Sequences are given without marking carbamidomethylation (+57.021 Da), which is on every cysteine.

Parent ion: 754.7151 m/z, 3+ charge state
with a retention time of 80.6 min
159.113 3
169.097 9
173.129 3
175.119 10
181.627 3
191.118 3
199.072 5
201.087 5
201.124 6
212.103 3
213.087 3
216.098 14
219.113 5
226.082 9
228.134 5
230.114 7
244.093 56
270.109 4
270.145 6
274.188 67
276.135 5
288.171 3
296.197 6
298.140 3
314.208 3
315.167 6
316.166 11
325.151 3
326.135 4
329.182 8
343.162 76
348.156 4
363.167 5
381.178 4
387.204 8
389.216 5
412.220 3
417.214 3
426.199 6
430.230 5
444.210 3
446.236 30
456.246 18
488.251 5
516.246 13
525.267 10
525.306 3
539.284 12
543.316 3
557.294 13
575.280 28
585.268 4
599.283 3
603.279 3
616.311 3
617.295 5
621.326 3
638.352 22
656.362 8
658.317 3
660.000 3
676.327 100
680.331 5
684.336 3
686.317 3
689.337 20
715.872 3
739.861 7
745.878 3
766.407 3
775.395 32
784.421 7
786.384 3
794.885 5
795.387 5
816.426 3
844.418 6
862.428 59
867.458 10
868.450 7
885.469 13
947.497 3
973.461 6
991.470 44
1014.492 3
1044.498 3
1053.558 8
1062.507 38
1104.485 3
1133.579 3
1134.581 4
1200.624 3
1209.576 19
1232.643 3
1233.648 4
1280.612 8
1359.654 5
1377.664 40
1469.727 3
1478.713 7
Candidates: {"NEVITVQTPAFAESVTEGDVR": "99%"}
Modifications: none | Mass error: +2.6 ppm | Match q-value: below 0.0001 | Order not shown by the fragments: N1-E2
Labelled peaks:
175.119: y1
274.188: y2
389.216: y3
446.236: y4
575.280: y5
676.327: y6
775.395: y7
862.428: y8
991.470: y9
1062.507: y10
1209.576: y11
1280.612: y12
1377.664: y13
689.337: y13++
1478.713: y14
739.861: y14++
244.093: b2
343.162: b3
456.246: b4
557.294: b5
656.362: b6
784.421: b7
885.469: b8
1053.558: b10
1200.624: b11
658.317: y6-H2O
844.418: y8-H2O
973.461: y9-H2O
1044.498: y10-H2O
1359.654: y13-H2O
680.331: y13-H2O++
794.885: y15-H2O++
226.082: b2-H2O
325.151: b3-H2O
326.135: b3-NH3
539.284: b5-H2O
638.352: b6-H2O
766.407: b7-H2O
867.458: b8-H2O
868.450: b8-NH3
1469.727: b14-H2O
216.098: a2
315.167: a3
169.097: internal PA
173.129: internal TV-CO
191.118: internal AF-CO
201.087: internal AE
201.124: internal TV
212.103: internal QT-H2O
219.113: internal AF
228.134: internal VQ
230.114: internal QT
270.145: internal TPA
296.197: internal VIT-H2O
314.208: internal VIT
316.166: internal PAF
329.182: internal TVQ
348.156: internal FAE
387.204: internal PAFA
417.214: internal TPAF
430.230: internal TVQT
516.246: internal PAFAE
603.279: internal PAFAES
795.387: y15-H2O++ isotope

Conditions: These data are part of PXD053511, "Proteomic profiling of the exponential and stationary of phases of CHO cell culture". organism=Cricetulus griseus. Sample conditions: strain: CHO-K1GS (non-antibody producing); material: cell pellet; medium: CD FortiCHO with 4 mM L-glutamine; treatment: cycloheximide before harvest; dose: 100 µg/ml for 5 min; time: 96 h (exponential phase). Digest: trypsin. MS/MS on Orbitrap Eclipse, fragmentation by HCD.